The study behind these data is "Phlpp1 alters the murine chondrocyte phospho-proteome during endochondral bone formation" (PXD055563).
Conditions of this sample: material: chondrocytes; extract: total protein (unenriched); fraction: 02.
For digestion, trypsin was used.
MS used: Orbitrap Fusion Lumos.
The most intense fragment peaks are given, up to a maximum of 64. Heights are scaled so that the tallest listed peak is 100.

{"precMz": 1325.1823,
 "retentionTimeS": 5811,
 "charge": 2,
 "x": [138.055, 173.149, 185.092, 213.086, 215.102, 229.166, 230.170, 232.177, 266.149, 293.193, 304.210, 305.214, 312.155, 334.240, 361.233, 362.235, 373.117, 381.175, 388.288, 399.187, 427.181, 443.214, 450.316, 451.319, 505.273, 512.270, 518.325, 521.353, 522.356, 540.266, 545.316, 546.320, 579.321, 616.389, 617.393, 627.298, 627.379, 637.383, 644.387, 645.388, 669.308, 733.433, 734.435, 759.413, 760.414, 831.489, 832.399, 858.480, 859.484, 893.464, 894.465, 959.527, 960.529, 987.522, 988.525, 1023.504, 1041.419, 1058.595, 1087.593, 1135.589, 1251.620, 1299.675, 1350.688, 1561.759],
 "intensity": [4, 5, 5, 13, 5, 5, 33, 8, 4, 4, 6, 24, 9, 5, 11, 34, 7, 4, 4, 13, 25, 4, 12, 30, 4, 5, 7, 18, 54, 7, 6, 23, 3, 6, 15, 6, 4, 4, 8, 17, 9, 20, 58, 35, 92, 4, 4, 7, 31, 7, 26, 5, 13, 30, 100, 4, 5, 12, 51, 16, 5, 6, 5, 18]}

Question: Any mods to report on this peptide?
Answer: The answer is yes: a TMTpro tag on the N-terminus, carbamidomethylation on C15 and a TMTpro tag on K19.

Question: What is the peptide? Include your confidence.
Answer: [TMTpro]-GPSVDVEVPDVDLEC[Carbamidomethyl]PDAK[TMTpro]
P(correct): 0.99
Runners-up: none

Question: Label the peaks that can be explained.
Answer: 185.092 [internal PS]; 213.086 [internal PD]; 215.102 [internal VD]; 305.214 [tag ion]; 312.155 [internal VPD]; 334.240 [a1]; 362.235 [b1]; 373.117 [internal C[Carbamidomethyl]PD]; 399.187 [internal PSVD]; 427.181 [internal PDVD]; 443.214 [internal VDVE]; 451.319 [y1]; 518.325 [a3]; 522.356 [y2]; 540.266 [internal PDVDL]; 546.320 [b3]; 617.393 [a4]; 627.298 [internal PSVDVE]; 627.379 [b4-H2O]; 637.383 [y3]; 645.388 [b4]; 669.308 [internal PDVDLE]; 734.435 [y4]; 760.414 [b5]; 831.489 [a6]; 859.484 [b6]; 894.465 [y5]; 960.529 [a7]; 988.525 [b7]; 1023.504 [y6]; 1087.593 [b8]; 1251.620 [y8]; 1299.675 [b10]; 1350.688 [y9]

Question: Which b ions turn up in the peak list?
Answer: b1, b3, b4, b5, b6, b7, b8 and b10.

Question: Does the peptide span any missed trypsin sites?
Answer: No missed sites.

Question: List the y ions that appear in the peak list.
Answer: y1, y2, y3, y4, y5, y6, y8 and y9.